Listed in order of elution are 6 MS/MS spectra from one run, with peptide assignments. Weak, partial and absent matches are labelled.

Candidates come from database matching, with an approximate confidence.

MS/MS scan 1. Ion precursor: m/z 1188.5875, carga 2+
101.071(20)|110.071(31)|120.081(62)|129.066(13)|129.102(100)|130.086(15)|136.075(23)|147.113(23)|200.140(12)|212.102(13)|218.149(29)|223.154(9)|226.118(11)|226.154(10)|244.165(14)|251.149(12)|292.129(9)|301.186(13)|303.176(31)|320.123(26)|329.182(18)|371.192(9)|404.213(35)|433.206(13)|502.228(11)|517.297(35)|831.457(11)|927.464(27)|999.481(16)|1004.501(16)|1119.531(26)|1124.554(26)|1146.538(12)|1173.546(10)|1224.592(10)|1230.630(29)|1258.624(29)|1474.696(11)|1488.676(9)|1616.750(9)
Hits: no reliable match
Observed mass: 2375.160 Da

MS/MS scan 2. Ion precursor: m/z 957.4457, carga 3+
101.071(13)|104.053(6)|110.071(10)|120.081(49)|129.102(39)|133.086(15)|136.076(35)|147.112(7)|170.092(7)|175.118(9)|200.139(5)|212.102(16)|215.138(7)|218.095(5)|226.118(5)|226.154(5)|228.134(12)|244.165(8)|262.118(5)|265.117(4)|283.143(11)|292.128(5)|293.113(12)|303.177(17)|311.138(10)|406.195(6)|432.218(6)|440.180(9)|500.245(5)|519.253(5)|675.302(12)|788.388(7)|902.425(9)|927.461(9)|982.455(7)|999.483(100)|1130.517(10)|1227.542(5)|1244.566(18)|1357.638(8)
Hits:
1. FNK(+42.01)DQQSAFYEILNMPNLNEEQR (85%)
2. something unlisted (15%)
Mods: acetylation on K3
Intensity explained: 76%
Cleavages seen: 11 of 22
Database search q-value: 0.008
Source protein: Immunoglobulin G-binding protein A (spa, P38507)
Taxon: Staphylococcus aureus
Observed mass: 2869.315 Da
Annotated peaks: imm. Q = 101.071; imm. M = 104.053; imm. F = 120.081; imm. Y = 136.076; y1 = 175.118; int LN-CO = 200.139; int PN = 212.102; int LN = 228.134; b2 = 262.118; int YE-CO = 265.117; int FY-CO = 283.143; int YE = 293.113; y2 = 303.177; int FY = 311.138; int YEI = 406.195; b3 = 432.218; int FYE = 440.180; y8 2+ = 500.245; b5 = 675.302; y6 = 788.388; y7 = 902.425; y8-NH3 = 982.455; y8 = 999.483; y9 = 1130.517; y10-NH3 = 1227.542; y10 = 1244.566; y11 = 1357.638

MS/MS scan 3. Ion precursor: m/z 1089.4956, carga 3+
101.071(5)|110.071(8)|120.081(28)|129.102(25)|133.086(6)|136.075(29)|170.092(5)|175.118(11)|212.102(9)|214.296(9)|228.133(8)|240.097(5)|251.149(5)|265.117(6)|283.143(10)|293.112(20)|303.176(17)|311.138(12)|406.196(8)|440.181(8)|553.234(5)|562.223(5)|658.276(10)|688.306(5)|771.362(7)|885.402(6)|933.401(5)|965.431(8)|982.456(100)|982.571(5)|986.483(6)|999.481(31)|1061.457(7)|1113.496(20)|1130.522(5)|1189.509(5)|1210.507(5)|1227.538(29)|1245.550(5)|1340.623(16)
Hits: no confident match
Observed mass: 3265.465 Da

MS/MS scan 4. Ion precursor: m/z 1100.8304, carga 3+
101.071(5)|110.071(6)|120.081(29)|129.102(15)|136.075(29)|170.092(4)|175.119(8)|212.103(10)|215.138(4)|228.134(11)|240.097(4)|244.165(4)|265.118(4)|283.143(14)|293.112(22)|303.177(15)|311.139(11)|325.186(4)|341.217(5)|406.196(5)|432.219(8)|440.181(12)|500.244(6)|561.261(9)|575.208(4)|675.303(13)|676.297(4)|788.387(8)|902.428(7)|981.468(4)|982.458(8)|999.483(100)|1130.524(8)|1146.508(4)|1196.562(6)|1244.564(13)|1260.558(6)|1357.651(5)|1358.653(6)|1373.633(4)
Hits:
1. ADNNFNKEQQN(+0.98)AFYEILNM(+15.99)PNLNEEQR (20%)
2. ADNN(+0.98)FNKEQQNAFYEILNM(+15.99)PNLNEEQR (20%)
3. ADNNFN(+0.98)KEQQNAFYEILNM(+15.99)PNLNEEQR (20%)
4. ADN(+0.98)NFNKEQQNAFYEILNM(+15.99)PNLNEEQR (15%)
5. something unlisted (25%)
Too few site-determining ions to place the modification firmly.
Observed mass: 3299.469 Da
Annotated peaks, assuming the first: imm. Q = 101.071; imm. F = 120.081; imm. Y = 136.075; y1 = 175.119; int PN = 212.103; int LN = 228.134; int YE-CO = 265.118; int FY-CO = 283.143; int YE = 293.112; y2 = 303.177; int FY = 311.139; int PNL = 325.186; int ILN = 341.217; int YEI = 406.196; y3 = 432.219; int FYE = 440.181; y8 2+ = 500.244; y4 = 561.261; y5 = 675.303; y6 = 788.387; y7 = 902.428; y8-H2O = 981.468; y8-NH3 = 982.458; y8 = 999.483; y9 = 1146.508; y10-CH4SO = 1196.562; y10 = 1260.558; y11 = 1373.633

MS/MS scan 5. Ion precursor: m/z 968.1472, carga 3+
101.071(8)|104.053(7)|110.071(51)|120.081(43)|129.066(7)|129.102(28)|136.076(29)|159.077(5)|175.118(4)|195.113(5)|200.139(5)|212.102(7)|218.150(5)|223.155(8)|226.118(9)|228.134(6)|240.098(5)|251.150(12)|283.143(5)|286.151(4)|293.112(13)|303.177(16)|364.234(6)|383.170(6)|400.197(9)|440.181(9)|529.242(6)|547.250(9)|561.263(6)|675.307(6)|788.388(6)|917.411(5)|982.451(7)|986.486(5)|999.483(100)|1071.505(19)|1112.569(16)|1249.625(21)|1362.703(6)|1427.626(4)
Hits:
1. (+27.99)-FNKEQQNAFYEILHLPNLNEEQR (80%)
2. something unlisted (20%)
Observed mass: 2901.420 Da
Annotated peaks: imm. Q = 101.071; imm. H = 110.071; imm. F = 120.081; imm. Y = 136.076; y1 = 175.118; int NL-CO = 200.139; int PN = 212.102; int LH-CO = 223.155; int NL = 228.134; int LH = 251.150; y2-NH3 = 286.151; int YE = 293.112; y2 = 303.177; int ILH = 364.234; b3-H2O = 400.197; int FYE = 440.181; b4-H2O = 529.242; b4 = 547.250; y4 = 561.263; b5 = 675.307; y6 = 788.388; b7 = 917.411; y8-NH3 = 982.451; y8 = 999.483; y9 = 1112.569; y10 = 1249.625; y11 = 1362.703; b11 = 1427.626

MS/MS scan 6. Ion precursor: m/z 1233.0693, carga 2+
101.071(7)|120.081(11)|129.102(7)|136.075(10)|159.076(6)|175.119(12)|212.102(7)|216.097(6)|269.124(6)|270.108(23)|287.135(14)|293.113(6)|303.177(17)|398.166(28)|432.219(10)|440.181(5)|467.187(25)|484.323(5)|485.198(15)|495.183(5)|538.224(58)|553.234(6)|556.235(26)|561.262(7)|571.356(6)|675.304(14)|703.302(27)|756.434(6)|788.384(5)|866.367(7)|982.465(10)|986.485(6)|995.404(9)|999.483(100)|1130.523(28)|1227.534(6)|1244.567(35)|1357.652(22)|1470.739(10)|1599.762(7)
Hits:
1. (+26.02)-DQQSAFYEILNMPNLNEEQR (90%)
Mods: an acetaldehyde adduct on the N-terminus
Intensity explained: 93%
Cleavages seen: 17 of 19
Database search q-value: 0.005
Source protein: Immunoglobulin G-binding protein A (spa, P38507)
Taxon: Staphylococcus aureus
Observed mass: 2464.124 Da
Annotated peaks: imm. Q = 101.071; imm. F = 120.081; imm. Y = 136.075; int SA = 159.076; y1 = 175.119; int PN = 212.102; int QS = 216.097; int QSA-H2O = 269.124; b2 = 270.108; int QSA = 287.135; int YE = 293.113; y2 = 303.177; b3 = 398.166; y3 = 432.219; int FYE = 440.181; b4-H2O = 467.187; b4 = 485.198; b5-H2O = 538.224; b5 = 556.235; y4 = 561.262; y5 = 675.304; b6 = 703.302; y6 = 788.384; b7 = 866.367; y8-NH3 = 982.465; b8 = 995.404; y8 = 999.483; y9 = 1130.523; y10-NH3 = 1227.534; y10 = 1244.567; y11 = 1357.652; y12 = 1470.739; y13 = 1599.762

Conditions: In terms of species, the sample is from Mus musculus. Cells dual crosslinked (DSG, formaldehyde), anti-FOXA2 or IgG immunoprecipitation, on-bead trypsin digestion, C18 cleanup; Dionex UltiMate 3000 UHPLC with Q Exactive HF, DDA top 10, HCD 28%, MS1 400-1600 m/z. Sample conditions: strain: Fh1-/- clone 1 cell line; material: cells; genotype: Fh1 knockout; time: 48 hours culture; extract: RIME immunoprecipitation, on-bead tryptic digest. Proteins were subjected to digestion with trypsin. The mass spectrometer used was Q Exactive HF, with HCD as the fragmentation method.